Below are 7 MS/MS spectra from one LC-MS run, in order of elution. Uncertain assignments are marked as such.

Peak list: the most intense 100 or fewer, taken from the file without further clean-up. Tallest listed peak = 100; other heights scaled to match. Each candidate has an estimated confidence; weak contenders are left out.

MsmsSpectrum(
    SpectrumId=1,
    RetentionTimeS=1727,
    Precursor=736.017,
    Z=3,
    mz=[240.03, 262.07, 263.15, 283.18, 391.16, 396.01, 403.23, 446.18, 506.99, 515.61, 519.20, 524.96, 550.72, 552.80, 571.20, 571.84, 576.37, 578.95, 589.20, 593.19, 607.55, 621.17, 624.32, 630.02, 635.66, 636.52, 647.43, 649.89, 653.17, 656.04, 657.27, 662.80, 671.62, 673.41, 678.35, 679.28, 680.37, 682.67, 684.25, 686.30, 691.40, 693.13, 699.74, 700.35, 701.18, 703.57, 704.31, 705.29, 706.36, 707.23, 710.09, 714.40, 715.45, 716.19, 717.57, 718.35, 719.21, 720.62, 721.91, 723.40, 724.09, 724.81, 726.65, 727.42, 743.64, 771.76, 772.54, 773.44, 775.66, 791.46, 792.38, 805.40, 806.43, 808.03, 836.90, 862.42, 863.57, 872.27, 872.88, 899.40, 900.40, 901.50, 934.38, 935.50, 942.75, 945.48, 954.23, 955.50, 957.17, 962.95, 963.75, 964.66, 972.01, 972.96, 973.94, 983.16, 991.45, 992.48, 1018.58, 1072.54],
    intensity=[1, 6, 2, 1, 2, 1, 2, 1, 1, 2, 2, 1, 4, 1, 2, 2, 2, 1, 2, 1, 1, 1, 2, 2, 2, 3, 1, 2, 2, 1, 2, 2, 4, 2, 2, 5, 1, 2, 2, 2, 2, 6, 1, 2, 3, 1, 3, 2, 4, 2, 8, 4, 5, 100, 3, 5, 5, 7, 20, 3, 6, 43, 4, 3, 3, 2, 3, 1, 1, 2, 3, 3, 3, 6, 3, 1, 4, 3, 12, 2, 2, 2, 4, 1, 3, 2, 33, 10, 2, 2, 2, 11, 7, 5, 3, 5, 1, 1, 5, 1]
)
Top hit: (carb)-QKYEETHAELEASQKESR (prob. 65%); alternatively QK(carb)YEETHAELEASQKESR (prob. 25%)
The doubt is over which residue is modified.
Species: Mus musculus
Fragment matches (best match): y16(2+) 954.23, y15(2+) 872.88, y14(2+) 808.03, y2 262.07, y8 934.38, b5-NH3 704.31, y3 391.16, y8+i 935.50

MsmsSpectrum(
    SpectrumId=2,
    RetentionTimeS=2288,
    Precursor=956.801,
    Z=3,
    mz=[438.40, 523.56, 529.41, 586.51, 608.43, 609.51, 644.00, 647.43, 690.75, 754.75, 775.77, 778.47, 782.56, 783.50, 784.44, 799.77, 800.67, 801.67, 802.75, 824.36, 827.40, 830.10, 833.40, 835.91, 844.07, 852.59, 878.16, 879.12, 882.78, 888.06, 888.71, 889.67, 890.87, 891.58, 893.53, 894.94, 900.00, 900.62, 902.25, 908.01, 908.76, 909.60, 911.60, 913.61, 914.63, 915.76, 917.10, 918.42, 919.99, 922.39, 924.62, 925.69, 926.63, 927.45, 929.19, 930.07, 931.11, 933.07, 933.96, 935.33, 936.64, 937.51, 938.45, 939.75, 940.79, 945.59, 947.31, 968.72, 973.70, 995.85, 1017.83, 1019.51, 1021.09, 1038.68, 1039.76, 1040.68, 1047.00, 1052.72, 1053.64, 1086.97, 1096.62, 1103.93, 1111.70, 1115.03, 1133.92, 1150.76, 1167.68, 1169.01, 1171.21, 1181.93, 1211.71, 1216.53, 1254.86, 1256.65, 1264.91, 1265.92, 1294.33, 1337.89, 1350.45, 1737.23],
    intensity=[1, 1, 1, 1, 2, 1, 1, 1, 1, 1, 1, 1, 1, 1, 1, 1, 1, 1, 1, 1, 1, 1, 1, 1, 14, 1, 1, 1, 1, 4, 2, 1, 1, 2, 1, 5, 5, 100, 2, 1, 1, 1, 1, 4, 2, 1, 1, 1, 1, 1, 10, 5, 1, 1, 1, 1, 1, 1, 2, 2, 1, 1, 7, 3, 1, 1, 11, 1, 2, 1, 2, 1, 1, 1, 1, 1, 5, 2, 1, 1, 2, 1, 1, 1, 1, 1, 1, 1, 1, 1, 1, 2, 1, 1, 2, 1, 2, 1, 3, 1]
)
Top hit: not identified

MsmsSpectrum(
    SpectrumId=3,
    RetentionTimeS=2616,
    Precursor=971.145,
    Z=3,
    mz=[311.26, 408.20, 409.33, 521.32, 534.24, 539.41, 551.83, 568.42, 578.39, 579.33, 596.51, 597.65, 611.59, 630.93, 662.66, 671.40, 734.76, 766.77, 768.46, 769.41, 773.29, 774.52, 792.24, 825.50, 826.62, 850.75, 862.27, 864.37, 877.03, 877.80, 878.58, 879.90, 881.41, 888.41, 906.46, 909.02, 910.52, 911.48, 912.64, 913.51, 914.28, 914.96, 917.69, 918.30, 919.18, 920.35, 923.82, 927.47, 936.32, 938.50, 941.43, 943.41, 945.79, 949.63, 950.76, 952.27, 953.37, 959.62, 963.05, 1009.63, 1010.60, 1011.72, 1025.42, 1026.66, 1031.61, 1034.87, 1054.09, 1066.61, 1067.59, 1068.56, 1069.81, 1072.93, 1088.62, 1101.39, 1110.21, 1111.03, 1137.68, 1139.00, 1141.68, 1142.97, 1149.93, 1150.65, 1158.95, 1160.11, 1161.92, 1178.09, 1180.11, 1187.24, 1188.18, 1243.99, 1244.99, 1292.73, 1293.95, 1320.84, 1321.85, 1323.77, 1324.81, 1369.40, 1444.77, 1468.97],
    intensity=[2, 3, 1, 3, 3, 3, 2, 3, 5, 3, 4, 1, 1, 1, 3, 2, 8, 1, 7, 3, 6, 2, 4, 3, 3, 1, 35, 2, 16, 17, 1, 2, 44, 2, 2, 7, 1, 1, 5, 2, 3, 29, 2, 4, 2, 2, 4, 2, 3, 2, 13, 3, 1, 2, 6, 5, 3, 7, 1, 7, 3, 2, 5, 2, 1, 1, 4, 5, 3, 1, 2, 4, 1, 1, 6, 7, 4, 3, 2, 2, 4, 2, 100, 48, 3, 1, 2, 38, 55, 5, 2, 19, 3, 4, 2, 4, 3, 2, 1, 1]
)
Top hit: not identified

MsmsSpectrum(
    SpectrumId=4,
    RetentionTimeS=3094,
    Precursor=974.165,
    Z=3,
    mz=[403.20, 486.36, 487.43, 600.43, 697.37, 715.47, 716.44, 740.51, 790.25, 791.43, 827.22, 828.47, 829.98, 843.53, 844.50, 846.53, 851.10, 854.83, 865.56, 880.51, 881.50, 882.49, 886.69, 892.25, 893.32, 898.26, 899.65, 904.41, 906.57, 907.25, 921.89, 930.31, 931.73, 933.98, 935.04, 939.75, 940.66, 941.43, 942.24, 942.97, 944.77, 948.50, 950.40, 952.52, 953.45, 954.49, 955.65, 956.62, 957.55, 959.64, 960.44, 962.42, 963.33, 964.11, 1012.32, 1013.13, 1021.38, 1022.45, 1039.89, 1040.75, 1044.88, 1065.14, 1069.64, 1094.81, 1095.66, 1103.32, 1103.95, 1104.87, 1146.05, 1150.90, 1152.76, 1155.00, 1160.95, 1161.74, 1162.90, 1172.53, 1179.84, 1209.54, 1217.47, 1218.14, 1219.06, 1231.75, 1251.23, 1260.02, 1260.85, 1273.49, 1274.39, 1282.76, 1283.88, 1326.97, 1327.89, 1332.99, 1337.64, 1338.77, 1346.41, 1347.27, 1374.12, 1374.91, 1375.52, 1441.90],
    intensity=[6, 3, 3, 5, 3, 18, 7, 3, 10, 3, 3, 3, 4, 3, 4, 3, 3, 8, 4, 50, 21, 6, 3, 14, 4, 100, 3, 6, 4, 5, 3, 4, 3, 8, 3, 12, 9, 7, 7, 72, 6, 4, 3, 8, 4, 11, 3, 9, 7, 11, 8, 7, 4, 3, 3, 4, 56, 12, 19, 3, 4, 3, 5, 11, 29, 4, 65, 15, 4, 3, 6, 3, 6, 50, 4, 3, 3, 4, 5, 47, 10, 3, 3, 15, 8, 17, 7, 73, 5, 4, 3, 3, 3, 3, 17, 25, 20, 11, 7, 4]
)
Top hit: no peptide assigned

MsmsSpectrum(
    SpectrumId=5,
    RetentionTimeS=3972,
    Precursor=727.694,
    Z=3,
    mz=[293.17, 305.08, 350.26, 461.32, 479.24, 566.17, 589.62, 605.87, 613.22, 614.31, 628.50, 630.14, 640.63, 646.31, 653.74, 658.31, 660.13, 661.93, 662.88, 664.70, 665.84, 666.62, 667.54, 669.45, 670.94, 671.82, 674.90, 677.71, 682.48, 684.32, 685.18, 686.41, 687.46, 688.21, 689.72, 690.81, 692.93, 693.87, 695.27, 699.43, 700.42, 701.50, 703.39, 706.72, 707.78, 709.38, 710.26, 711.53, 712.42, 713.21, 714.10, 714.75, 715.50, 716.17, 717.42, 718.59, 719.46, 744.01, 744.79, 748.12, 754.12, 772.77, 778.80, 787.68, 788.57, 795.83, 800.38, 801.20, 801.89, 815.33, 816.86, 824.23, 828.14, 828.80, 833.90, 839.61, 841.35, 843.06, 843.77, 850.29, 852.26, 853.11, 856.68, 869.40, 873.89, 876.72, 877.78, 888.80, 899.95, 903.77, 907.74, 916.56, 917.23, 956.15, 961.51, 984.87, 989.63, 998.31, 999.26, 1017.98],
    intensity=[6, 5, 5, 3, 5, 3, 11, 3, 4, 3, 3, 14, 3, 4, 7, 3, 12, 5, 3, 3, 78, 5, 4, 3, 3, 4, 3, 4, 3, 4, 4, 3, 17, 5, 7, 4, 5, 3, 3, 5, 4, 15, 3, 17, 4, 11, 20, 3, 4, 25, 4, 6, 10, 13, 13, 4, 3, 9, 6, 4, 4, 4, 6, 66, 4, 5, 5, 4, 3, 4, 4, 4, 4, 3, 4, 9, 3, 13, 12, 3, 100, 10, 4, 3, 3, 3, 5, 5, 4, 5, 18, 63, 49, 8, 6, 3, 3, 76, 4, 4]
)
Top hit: N(deam)AYEESLDQLETLKRENK (prob. 80%); alternatively NAYEESLDQLETLKREN(deam)K (prob. 10%)
The doubt is over which residue is modified.
Fragment matches (best match): y14(2+) 852.26, y16(3+) 665.84, y16(2+) 998.31, y13(2+) or y6 787.68, y15(2+) 916.56, y11(2+) 687.46, y10(2+) 630.14, y14-H2O(2+) 843.06, y12(2+) 744.01, b4 479.24, b3 350.26, b6 695.27

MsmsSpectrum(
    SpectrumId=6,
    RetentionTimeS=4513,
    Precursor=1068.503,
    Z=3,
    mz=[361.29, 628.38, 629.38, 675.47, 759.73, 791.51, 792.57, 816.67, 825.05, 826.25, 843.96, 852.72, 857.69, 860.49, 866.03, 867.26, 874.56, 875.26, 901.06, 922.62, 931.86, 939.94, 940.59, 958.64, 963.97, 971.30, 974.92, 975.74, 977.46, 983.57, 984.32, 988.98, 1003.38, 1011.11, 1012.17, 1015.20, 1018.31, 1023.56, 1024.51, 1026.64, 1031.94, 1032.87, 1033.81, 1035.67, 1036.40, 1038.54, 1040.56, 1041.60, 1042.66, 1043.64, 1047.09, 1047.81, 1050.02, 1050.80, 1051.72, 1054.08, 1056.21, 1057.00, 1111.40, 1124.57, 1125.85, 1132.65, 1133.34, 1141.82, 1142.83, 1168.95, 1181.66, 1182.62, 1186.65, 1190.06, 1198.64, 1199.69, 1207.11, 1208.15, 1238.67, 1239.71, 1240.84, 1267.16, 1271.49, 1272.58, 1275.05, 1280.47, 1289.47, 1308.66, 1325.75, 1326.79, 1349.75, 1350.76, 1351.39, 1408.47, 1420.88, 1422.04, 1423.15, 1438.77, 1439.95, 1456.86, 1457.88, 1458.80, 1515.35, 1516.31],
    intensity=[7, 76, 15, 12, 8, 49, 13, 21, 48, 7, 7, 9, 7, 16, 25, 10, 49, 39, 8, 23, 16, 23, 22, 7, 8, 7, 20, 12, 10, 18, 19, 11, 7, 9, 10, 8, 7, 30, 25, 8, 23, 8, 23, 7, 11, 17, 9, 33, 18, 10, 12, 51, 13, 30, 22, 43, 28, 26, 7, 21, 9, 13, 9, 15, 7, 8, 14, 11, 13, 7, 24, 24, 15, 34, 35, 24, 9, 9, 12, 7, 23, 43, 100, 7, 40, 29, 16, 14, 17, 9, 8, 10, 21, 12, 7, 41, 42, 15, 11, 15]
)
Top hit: C(cam)DIDIRK(cam)DLYANNVMSGGTTMYPGIADR (prob. 40%); alternatively C(cam)DIDIRKD(cam)LYANNVMSGGTTMYPGIADR (prob. 20%); alternatively C(cam)DID(cam)IRKDLYANNVMSGGTTMYPGIADR (prob. 5%)
The doubt is over which residue is modified.
Fragment matches (best match): y6 628.38, y7 791.51, b14(2+) 874.56, b13(2+) 825.05, b26(2+) 1457.88, y14 1456.86, y13 1325.75, y12 1238.67, y9 1023.56, y13+i 1326.79, y9+i 1024.51, y12+i 1239.71, y8 922.62, b15(2+) 939.94, y10 1124.57, b16(2+) 983.57, b10 1349.75, y6+i 629.38, b20(2+) 1141.82, b21(2+) or y22-H2O(2+) 1207.11, y11 1181.66, y7+i 792.57, b9 1186.65, b20-H2O(2+) 1132.65, y14-H2O 1438.77, y11+i 1182.62, b27(2+) 1515.35, b17(2+) 1012.17, y25(2+) 1408.47, b18(2+) 1040.56, b11 1420.88, y24(3+) 901.06, y3 361.29, y13-NH3 1308.66, b7 958.64, y14-H2O+i 1439.95

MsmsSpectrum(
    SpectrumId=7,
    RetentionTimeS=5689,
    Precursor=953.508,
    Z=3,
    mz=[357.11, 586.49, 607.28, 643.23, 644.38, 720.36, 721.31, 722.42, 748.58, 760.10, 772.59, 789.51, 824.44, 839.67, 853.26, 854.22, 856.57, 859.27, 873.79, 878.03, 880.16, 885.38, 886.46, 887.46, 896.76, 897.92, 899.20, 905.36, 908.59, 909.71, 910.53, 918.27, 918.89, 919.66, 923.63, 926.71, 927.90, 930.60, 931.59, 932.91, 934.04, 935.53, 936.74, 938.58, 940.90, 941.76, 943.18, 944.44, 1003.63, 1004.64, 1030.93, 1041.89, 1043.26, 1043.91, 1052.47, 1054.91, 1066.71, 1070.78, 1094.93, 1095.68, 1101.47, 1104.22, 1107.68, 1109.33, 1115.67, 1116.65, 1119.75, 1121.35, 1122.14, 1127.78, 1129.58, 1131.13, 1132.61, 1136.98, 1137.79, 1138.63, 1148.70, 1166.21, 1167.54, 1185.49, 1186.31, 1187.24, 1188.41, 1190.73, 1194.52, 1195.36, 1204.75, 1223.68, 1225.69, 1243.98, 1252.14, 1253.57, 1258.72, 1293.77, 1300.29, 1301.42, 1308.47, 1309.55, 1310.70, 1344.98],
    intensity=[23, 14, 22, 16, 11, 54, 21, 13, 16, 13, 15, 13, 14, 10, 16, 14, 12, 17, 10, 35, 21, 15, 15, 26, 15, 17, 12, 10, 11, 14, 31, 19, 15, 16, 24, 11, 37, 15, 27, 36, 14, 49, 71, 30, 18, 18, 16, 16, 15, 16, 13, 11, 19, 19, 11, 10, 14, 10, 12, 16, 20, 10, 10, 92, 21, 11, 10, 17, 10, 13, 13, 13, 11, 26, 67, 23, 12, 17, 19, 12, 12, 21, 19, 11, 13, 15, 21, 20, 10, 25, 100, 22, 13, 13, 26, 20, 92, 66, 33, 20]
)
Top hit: no peptide assigned

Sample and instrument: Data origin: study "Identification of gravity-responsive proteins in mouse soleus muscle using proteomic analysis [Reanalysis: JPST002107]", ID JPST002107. Taxon: Mus musculus. The sample: strain: C57BL/6J; material: soleus muscle; treatment: hindlimb unloading. Digestion was done with trypsin. MS instrument: LTQ Orbitrap Elite. Fragment masses are of low resolution, good to about 0.5 m/z.